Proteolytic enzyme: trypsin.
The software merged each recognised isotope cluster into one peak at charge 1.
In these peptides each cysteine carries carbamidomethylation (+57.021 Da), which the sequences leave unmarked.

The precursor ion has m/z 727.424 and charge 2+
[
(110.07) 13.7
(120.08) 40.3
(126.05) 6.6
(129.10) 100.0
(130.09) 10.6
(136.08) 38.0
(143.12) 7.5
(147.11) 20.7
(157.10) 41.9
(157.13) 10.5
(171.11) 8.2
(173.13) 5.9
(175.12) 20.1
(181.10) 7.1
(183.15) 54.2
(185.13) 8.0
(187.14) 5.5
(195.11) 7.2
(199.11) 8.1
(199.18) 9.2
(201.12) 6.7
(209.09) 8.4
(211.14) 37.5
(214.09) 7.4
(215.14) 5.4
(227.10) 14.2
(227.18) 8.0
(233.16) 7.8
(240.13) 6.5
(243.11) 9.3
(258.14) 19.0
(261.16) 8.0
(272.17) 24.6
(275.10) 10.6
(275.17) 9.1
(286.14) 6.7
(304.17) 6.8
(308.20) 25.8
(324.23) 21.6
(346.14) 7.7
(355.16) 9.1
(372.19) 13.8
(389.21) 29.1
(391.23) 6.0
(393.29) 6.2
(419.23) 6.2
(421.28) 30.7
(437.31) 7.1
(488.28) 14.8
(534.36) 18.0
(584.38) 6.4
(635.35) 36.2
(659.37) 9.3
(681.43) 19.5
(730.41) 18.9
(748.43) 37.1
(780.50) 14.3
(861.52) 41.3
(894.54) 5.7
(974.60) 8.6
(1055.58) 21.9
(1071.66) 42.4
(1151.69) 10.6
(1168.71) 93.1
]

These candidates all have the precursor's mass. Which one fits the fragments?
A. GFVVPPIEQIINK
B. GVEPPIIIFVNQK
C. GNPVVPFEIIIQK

Answer: B, GVEPPIIIFVNQK. How many b and y ions does each candidate match? 3 for A, 12 for B and 2 for C.

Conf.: 0.99
Fragment ions: y1 (147.11), y2 (275.17), y3 (389.21), y4 (488.28), y5 (635.35), y6 (748.43), y7 (861.52), y8 (974.60), y9 (1071.66), y10 (1168.71), b2 (157.10), b3 (286.14), y1-NH3 (130.09), y3-NH3 (372.19), y10-NH3 (1151.69), a2 (129.10), a3 (258.14), internal PI-CO (183.15), internal PP (195.11), internal EP-CO (199.11), internal II-CO (199.18), internal EP-H2O (209.09), internal PI (211.14), internal EP (227.10), internal II (227.18), internal IF-CO (233.16), internal NQ (243.11), internal IF (261.16), internal PPI (308.20), internal PII (324.23), internal PPII (421.28), internal PIII (437.31), internal PPIII (534.36), internal PIIIF (584.38), internal PPIIIF (681.43), immonium F (120.08)